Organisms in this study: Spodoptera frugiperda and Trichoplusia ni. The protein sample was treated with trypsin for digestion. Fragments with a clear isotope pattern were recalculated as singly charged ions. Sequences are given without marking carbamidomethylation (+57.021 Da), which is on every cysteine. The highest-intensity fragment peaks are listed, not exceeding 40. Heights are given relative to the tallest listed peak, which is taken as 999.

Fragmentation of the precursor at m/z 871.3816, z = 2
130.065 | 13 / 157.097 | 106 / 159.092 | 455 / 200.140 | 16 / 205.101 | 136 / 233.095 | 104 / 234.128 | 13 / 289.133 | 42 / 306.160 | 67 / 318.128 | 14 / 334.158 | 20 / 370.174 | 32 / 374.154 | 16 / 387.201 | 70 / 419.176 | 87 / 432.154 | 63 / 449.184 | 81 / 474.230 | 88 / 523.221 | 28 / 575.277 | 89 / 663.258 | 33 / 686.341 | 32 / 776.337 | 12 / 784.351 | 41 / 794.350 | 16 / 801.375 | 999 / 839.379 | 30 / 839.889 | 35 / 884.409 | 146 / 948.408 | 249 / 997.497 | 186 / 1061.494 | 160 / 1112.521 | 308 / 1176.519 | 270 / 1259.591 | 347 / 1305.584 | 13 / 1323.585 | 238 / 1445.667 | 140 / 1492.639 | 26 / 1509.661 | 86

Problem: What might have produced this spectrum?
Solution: TMWFDLM(ox)PETSPRD - 99%

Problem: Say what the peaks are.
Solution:
* 159.092 = immonium W
* 205.101 = a2
* 233.095 = b2
* 318.128 = internal MW
* 370.174 = y3-NH3
* 387.201 = y3
* 419.176 = b3
* 449.184 = internal WFD
* 474.230 = y4
* 523.221 = internal FDLM(ox)
* 575.277 = y5
* 663.258 = b5-H2O
* 776.337 = b6-H2O
* 784.351 = y7-NH3
* 794.350 = b6
* 801.375 = y7
* 839.379 = precursor-CH4SO++
* 884.409 = y8-CH4SO
* 948.408 = y8
* 997.497 = y9-CH4SO
* 1061.494 = y9
* 1112.521 = y10-CH4SO
* 1176.519 = y10
* 1259.591 = y11-CH4SO
* 1305.584 = y11-H2O
* 1323.585 = y11
* 1445.667 = y12-CH4SO
* 1492.639 = y12-NH3
* 1509.661 = y12